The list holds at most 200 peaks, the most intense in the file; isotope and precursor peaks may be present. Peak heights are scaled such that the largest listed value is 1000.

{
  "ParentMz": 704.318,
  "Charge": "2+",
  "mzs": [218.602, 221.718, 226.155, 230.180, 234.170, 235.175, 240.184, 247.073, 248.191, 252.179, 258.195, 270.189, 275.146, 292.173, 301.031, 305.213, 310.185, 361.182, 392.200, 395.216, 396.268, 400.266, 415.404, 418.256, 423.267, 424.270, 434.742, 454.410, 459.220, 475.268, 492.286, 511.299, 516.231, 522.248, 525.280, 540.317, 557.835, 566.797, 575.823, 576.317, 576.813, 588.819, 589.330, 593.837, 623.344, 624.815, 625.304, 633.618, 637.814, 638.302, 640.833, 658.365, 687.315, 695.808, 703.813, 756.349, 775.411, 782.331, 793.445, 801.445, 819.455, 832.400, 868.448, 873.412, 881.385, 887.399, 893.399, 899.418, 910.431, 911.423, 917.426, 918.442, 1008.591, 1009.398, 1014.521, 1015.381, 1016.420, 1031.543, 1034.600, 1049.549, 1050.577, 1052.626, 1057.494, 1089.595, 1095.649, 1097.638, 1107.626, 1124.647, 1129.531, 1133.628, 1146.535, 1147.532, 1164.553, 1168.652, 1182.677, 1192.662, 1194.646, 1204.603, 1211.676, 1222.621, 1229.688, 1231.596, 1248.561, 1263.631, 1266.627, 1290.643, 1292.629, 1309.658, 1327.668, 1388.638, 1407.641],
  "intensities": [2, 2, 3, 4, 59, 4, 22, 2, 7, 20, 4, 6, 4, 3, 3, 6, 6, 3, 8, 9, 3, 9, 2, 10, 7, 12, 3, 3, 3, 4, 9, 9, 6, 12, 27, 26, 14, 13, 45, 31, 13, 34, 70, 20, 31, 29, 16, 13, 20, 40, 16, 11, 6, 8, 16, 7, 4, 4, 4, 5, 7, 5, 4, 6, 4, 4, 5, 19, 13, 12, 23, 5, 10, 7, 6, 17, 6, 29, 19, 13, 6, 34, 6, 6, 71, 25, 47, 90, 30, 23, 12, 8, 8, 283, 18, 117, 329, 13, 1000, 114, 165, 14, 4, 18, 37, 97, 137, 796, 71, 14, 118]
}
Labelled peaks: 292.173 y2-H2O | 310.185 y2 | 392.200 b3 | 423.267 y3 | 492.286 y4-H3PO4 | 589.330 y5-H3PO4 | 623.344 b5-H3PO4 | 637.814 y9-H2O++ | 638.302 y9-NH3++ | 687.315 y5 | 695.808 prec-NH3++ | 756.349 y6-H3PO4 | 887.399 b7-H3PO4 | 918.442 y7-H3PO4 | 1016.420 y7 | 1129.531 b9-H3PO4 | 1194.646 y9-H3PO4 | 1292.629 y9 | 1407.641 prec
Top candidate: DNR(+6)R(+6)S(ph)PS(ph)LER(+6)
Estimated confidence: probable, 90%
Competing matches: none
Modified residues: a heavy SILAC label on R3, a heavy SILAC label on R4, phosphorylation on S5, phosphorylation on S7 and a heavy SILAC label on R10
Chemical formula: C30[13C]18H86N20O24P2
Calculated mass: 1406.6203 Da
Explained intensity: 18%
Cleavages seen: 5 of 9
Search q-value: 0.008
Protein match: Ribonuclease 3 (DROSHA, Q9NRR4)
Precursor neutral mass: 1406.621 Da

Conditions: Sample source (organism): Homo sapiens. The peptides come from proteins digested with trypsin. What were the spectra measured on? Q Exactive HF-X. The software merged each recognised isotope cluster into one peak at charge 1.